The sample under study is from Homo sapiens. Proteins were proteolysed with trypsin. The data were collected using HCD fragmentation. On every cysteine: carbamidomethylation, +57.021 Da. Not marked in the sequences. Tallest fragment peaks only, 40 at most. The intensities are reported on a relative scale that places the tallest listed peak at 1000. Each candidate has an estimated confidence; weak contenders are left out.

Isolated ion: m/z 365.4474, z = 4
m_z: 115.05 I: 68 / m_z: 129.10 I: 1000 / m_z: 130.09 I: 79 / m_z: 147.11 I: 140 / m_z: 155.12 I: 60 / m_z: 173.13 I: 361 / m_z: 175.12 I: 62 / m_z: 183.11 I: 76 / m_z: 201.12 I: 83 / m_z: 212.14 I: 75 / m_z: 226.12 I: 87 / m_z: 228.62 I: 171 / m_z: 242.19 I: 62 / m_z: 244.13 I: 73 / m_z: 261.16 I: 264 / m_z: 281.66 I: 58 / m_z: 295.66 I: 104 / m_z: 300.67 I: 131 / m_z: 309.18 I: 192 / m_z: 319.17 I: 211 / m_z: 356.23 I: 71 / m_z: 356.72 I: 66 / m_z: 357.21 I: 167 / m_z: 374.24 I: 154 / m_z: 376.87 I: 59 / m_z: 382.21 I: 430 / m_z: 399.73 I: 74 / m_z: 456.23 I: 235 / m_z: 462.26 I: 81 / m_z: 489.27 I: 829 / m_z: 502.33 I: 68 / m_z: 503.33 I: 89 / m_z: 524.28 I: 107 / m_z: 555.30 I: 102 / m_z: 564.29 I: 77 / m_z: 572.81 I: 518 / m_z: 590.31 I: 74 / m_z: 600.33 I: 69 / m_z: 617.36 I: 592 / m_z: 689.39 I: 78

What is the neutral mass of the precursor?
Applying (m/z − 1.00728) × 4 yields 1457.760 Da.

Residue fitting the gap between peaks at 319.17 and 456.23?
The gap amounts to 137.06; the matching residue is histidine (H) at residue mass 137.06.

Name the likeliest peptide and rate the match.
GGSLPARHQVHGSR
ID confidence: near certain, 99%

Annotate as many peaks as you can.
115.05 b2
175.12 y1
228.62 y4++
319.17 y3
382.21 y10+++
456.23 y4
462.26 PARH internal
524.28 y9++
555.30 y5
564.29 y10-NH3++
572.81 y10++
590.31 b12-H2O++
689.39 PARHQV internal

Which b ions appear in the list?
b2.